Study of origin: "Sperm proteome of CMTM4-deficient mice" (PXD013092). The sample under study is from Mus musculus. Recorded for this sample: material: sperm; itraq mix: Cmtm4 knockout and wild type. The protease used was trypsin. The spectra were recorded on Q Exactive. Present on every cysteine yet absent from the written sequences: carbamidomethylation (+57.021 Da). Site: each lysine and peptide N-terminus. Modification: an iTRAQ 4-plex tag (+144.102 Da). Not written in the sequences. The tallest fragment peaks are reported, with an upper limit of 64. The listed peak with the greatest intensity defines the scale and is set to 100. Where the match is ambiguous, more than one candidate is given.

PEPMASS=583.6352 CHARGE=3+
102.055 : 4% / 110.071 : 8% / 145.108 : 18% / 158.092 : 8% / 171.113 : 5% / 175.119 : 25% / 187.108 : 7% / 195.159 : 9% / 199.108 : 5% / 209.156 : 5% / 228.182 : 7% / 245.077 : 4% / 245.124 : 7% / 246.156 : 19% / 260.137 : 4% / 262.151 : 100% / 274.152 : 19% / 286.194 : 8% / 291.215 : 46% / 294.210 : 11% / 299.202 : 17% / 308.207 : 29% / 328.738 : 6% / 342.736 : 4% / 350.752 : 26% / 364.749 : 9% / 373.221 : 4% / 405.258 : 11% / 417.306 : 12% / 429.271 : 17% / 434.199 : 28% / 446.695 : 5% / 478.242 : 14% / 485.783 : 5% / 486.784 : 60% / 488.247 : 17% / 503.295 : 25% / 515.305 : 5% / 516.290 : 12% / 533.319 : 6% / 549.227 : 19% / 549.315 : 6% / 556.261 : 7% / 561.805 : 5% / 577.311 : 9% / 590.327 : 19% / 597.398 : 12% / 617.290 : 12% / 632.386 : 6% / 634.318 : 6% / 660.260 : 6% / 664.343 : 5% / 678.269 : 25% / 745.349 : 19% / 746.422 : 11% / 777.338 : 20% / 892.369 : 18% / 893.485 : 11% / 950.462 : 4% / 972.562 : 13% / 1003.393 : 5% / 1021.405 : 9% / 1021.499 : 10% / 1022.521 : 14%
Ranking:
#1 KPTIEDVEDGDSR (firm, 99%)
Precursor error: +0.3 ppm
Backbone bonds with an ion: 10 of 12
Organism: Mus musculus
Observed mass: 1747.884 Da
Order not shown by the fragments: P2-T3, G10-D11
Assignments: immonium E at 102.055; intact tag at 145.108; y1-NH3 at 158.092; PT-CO internal at 171.113; y1 at 175.119; PT internal at 199.108; b1^2 at 209.156; ED internal at 245.077; y2-NH3 at 245.124; y2 at 262.151; b3-H2O^2 at 299.202; b3^2 at 308.207; b4^2 at 364.749; b1 at 417.306; b5^2 at 429.271; y4 at 434.199; b6^2 at 486.784; y5 at 549.227; PTIED internal at 556.261; b3-H2O at 597.398; y6-H2O at 660.260; y6 at 678.269; y7 at 777.338; y8 at 892.369; b6 at 972.562; y9-H2O at 1003.393; y9 at 1021.405